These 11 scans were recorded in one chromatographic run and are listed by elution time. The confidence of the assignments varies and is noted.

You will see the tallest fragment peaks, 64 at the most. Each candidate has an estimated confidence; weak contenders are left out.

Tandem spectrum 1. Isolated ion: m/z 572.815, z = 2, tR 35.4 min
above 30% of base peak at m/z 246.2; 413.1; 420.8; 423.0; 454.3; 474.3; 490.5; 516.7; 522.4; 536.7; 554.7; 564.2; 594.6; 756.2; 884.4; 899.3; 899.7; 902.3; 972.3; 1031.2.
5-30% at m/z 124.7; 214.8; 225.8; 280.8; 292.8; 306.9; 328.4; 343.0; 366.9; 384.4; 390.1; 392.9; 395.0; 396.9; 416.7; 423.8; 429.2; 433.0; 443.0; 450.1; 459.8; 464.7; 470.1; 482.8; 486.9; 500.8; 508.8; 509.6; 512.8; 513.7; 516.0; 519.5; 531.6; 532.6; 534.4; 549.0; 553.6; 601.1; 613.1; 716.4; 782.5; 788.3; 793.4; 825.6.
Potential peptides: not identified

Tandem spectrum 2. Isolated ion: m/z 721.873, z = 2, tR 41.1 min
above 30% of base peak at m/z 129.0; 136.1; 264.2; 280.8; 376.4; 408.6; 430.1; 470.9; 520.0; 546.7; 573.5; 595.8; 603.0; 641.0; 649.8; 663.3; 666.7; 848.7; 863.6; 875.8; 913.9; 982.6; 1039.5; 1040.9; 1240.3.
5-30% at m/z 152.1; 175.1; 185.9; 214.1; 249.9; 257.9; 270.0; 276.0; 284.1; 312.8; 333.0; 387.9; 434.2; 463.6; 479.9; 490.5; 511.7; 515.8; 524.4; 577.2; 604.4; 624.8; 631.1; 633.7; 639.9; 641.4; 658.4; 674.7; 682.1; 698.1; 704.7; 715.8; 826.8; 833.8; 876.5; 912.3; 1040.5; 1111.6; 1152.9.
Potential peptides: {"LPAHALTDGYATGR": "less likely"}
Peak identities:
  136.1 Y immonium
  175.1 y1
  214.1 y2-H2O
  264.2 b3-H2O
  333.0 y3
  490.5 b5
  876.5 b9
  1039.5 b10
  1040.5 b10 M+1

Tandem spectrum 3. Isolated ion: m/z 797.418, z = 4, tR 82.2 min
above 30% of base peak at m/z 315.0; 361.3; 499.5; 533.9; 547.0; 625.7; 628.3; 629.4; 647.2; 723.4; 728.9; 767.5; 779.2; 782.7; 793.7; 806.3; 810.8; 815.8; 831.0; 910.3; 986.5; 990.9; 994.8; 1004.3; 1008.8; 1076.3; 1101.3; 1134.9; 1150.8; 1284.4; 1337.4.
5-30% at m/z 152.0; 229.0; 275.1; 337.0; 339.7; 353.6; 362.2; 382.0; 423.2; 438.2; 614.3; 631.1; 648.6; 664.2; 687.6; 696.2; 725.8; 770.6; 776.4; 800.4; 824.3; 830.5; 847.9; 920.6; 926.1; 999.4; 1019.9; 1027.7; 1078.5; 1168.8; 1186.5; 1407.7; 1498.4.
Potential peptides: not identified

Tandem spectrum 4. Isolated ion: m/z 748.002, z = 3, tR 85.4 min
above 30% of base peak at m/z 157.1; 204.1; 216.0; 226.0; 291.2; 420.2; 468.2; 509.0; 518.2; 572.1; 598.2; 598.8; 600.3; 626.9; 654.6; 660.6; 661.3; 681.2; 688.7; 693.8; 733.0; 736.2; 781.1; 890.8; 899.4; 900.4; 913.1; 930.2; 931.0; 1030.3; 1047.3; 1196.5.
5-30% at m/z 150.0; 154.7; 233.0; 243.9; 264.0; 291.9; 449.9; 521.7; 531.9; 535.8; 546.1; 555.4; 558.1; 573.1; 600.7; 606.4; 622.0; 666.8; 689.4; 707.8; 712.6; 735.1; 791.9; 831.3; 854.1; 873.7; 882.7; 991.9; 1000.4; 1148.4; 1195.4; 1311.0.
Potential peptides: {"ENAM[+15.9949]TNRDFTM[+15.9949]YYQQIGK": "more likely than not"}
Peak identities:
  204.1 y2
  216.0 a2
  226.0 b2-H2O
  243.9 b2
  546.1 b5-NH3
  555.4 y5-H2O
  598.8 b10++
  736.2 y6
  831.3 y13-H2O++
  890.8 y14++
  899.4 y7
  1000.4 y16++
  1196.5 b10

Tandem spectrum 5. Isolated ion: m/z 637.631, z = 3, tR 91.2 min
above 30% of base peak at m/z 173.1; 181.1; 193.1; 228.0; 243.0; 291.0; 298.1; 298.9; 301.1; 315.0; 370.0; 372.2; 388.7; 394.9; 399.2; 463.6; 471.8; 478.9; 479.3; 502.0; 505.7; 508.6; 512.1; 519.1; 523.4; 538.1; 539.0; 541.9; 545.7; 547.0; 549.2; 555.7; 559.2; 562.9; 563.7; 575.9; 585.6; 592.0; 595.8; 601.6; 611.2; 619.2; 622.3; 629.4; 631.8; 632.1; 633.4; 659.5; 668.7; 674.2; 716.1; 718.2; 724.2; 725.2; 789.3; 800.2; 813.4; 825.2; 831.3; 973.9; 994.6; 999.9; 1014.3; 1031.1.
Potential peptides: unidentified

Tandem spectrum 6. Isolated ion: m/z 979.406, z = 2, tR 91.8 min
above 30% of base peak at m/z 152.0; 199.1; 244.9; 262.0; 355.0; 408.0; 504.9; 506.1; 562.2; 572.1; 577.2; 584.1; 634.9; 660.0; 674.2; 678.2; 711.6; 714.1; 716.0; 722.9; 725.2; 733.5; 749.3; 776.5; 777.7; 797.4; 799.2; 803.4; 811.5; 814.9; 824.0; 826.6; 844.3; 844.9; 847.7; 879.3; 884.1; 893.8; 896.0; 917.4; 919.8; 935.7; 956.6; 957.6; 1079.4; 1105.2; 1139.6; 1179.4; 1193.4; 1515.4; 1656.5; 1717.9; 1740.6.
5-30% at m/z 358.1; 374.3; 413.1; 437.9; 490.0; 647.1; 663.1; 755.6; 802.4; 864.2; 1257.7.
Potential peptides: unidentified

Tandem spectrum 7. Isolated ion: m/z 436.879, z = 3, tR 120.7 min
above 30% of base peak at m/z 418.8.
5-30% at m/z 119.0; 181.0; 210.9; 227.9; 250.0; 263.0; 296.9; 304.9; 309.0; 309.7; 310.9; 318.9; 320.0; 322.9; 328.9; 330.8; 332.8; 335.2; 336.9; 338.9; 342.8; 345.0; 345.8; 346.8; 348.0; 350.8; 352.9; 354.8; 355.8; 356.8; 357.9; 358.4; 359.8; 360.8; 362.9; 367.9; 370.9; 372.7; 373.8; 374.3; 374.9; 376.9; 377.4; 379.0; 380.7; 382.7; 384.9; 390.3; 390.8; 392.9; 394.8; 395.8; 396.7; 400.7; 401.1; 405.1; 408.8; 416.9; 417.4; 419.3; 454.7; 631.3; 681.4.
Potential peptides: unknown

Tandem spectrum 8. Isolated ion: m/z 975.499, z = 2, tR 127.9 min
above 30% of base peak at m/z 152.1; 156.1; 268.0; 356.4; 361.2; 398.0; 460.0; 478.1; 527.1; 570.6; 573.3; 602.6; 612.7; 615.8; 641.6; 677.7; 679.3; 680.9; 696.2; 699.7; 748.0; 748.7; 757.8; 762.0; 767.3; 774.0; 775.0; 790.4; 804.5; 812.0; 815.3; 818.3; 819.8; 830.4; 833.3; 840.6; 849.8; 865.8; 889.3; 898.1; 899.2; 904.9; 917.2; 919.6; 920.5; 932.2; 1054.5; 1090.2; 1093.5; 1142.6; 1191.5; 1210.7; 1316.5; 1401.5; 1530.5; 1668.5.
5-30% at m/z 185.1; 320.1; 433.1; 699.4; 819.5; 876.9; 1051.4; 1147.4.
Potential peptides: unidentified

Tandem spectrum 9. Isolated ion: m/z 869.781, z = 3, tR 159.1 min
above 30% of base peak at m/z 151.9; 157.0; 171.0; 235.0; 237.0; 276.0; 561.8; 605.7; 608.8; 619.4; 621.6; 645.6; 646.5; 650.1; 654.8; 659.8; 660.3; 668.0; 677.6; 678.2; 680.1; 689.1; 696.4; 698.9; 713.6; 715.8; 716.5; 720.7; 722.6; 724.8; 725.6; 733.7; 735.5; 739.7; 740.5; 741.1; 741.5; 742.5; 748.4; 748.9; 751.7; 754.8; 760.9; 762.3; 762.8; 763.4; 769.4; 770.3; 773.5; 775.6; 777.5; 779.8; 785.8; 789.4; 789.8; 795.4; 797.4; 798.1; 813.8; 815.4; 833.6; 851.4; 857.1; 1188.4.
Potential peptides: no reliable match

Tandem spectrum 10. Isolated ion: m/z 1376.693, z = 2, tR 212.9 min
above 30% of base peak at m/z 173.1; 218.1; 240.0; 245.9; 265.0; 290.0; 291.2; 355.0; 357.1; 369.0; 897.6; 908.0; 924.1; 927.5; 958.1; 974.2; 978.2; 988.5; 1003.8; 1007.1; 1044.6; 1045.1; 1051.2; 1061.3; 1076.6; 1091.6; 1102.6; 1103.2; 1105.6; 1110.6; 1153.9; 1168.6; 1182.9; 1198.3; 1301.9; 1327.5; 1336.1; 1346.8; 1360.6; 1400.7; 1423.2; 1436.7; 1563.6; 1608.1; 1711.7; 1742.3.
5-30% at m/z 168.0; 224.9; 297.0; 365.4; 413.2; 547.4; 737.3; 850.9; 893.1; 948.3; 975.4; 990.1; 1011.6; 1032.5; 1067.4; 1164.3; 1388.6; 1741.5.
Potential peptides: no confident match

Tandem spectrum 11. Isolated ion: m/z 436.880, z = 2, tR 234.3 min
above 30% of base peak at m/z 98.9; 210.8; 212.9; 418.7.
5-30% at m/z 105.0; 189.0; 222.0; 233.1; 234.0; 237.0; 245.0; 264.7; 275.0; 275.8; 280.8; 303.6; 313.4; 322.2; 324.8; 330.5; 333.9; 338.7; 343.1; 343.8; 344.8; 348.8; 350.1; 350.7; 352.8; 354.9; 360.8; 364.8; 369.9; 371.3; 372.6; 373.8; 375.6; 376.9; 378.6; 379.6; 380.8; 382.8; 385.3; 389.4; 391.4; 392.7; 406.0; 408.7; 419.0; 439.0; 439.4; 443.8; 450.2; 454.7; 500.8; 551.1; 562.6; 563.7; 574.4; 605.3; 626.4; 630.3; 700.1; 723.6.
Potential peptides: unassigned

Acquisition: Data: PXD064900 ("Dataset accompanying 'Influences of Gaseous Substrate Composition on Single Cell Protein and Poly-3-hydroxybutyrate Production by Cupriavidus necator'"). Organism of origin: Cupriavidus necator H16. Cupriavidus necator was grown in bioreactors on different H2:CO2 gas ratios (1:1, 3:1, 8:1) to study single cell protein and PHB production. Cell pellets were sampled on days 0, 1 and 7 for label-free proteomics to compare protein expression across gas ratios and time. Cell lysis and trypsin digestion by pressure cycling; nanoLC 240 min on Ultimate 3000 with Orbitrap Fusion Lumos, data-dependent OT-IT acquisition; label-free quantification in Proteome Discoverer. Recorded for this sample: strain: H16 (ATCC 17699); material: cell pellet; medium: defined minimal medium DSM 55 modified. The peptides result from digestion with trypsin. Mass spectrometer: Orbitrap Fusion Lumos. MS2 resolution: low (0.5 m/z tolerance).